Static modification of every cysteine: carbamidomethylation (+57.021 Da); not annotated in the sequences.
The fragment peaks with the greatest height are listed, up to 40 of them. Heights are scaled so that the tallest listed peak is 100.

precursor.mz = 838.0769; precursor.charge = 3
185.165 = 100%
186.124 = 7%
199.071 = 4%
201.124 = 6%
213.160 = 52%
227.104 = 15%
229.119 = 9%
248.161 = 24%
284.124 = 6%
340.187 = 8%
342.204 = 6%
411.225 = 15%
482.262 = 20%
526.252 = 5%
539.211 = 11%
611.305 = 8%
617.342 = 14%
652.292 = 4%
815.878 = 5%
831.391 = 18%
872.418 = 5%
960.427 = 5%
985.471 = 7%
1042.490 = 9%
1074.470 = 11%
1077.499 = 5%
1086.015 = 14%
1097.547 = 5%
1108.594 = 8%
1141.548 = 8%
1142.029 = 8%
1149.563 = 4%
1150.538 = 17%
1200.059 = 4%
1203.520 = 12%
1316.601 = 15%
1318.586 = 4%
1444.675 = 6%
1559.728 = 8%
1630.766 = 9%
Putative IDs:
1) IVESGGPELADKLENEGYEAYTK, probability 0.99
Modifications: none
Theoretical neutral mass: 2511.2017 Da
Mass error: +2.9 ppm
Matched intensity: 88%
Annotated peaks:
y2: 248.16
y3: 411.23
y4: 482.26
y5: 611.31
y7: 831.39
y8: 960.43
y9: 1074.47
y10: 1203.52
y11: 1316.60
y12: 1444.68
y13: 1559.73
y14: 1630.77
y14^2: 815.88
y15^2: 872.42
y17^2: 985.47
y19^2: 1042.49
y20^2: 1086.02
y21^2: 1150.54
y22^2: 1200.06
b2: 213.16
b3: 342.20
y20-NH3^2: 1077.50
y21-H2O^2: 1141.55
y21-NH3^2: 1142.03
a2: 185.17
internal VE-CO: 201.12
internal PE: 227.10
internal VE: 229.12
internal GPE: 284.12
internal PEL: 340.19
internal PELAD: 526.25

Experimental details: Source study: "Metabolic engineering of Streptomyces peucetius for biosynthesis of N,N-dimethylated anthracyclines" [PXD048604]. Species sampled: Streptomyces peucetius subsp. caesius. Digestion of the proteins employed trypsin. Acquisition: HCD on Q Exactive HF.